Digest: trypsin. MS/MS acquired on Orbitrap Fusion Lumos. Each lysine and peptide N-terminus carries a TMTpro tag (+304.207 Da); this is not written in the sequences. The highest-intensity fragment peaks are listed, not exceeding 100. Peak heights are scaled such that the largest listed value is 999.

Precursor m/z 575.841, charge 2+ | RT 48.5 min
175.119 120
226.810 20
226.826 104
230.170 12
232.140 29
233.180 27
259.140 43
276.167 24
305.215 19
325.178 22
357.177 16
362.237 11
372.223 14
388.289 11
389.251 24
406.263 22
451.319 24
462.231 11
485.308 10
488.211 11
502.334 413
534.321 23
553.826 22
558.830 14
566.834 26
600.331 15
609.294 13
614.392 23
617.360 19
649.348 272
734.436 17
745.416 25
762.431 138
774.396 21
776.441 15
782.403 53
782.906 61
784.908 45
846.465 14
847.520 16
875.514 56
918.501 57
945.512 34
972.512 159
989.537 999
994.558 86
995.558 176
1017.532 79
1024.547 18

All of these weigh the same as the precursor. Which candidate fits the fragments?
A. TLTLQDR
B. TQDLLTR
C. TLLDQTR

B
Matches among the b and y ions: 3 for A, 11 for B and 5 for C.

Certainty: 99%
Annotated peaks: y4+ (502.334), b3+ (649.348), b4+ (762.431), y1+ (175.119), b5+ (875.514), y2-NH3+ (259.140), p-H2O++ (566.834), y6+ (745.416), y3+ (389.251), y2+ (276.167), b2+ (534.321), b1+ (406.263), y5+ (617.360), whole tag (305.215), a4+ (734.436), a5+ (847.520), int. QDL (357.177), y5-NH3+ (600.331), y3-NH3+ (372.223), y4-NH3+ (485.308)